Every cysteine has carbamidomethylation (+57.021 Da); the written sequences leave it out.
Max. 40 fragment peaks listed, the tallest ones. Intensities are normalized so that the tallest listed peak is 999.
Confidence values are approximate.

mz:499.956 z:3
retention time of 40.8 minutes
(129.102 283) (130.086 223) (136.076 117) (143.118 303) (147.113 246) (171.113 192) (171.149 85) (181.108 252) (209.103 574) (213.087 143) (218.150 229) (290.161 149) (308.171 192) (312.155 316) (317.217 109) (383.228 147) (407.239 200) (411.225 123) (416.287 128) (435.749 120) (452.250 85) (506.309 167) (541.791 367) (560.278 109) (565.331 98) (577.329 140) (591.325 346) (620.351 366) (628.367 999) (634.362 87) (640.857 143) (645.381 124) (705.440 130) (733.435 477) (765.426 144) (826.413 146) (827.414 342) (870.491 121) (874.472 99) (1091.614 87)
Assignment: HAVVVNLHPDVVAK (confidence 99%)
Modified residues: none | Precursor neutral mass: 1496.846 Da
Explained peaks:
m/z 129.102: y1-H2O
m/z 130.086: y1-NH3
m/z 143.118: internal AV-CO
m/z 147.113: y1
m/z 171.113: internal AV
m/z 181.108: a2
m/z 209.103: b2
m/z 213.087: internal PD
m/z 218.150: y2
m/z 290.161: b3-H2O
m/z 308.171: b3
m/z 312.155: internal PDV
m/z 317.217: y3
m/z 407.239: b4
m/z 411.225: internal PDVV
m/z 416.287: y4
m/z 435.749: b8^2+
m/z 506.309: b5
m/z 541.791: b10^2+
m/z 591.325: b11^2+
m/z 620.351: b6
m/z 628.367: y6
m/z 640.857: b12^2+
m/z 645.381: y12^2+
m/z 705.440: a7
m/z 733.435: b7
m/z 765.426: y7
m/z 870.491: b8
m/z 1091.614: y10

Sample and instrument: Protease: trypsin. Mass spectrometer: Q Exactive. Fragmentation method: HCD.